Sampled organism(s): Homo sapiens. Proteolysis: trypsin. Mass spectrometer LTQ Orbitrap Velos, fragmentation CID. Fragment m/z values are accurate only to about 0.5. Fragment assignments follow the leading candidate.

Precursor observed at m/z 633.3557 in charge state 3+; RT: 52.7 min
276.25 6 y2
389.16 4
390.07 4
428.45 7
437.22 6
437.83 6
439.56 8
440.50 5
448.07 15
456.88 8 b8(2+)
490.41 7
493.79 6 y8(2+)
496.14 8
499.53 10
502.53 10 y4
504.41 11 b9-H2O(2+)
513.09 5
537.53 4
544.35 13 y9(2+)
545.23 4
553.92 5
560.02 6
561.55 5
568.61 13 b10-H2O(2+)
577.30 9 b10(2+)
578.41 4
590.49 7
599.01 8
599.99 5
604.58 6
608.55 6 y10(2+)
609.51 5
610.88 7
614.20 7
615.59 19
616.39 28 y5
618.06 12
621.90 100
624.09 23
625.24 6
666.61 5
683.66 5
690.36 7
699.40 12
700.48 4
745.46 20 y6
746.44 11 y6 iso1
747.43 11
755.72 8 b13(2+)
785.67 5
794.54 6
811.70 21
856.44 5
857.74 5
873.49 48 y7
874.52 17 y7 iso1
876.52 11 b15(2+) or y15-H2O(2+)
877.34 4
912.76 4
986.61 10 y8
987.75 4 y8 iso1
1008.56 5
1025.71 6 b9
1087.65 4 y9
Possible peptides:
1) QKLIAEQTLQENLIEK (confidence 0.99)
Calculated monoisotopic mass: 1897.0520 Da | Share of listed intensity explained: 37% | Bond coverage: 9 of 15 | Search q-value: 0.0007 | Protein match: Telomere-associated protein RIF1 (RIF1, Q5UIP0) | Protein positions: 1466-1481 | Taxon: Homo sapiens | Residues whose order the peaks leave open: Q1-E6, E15-K16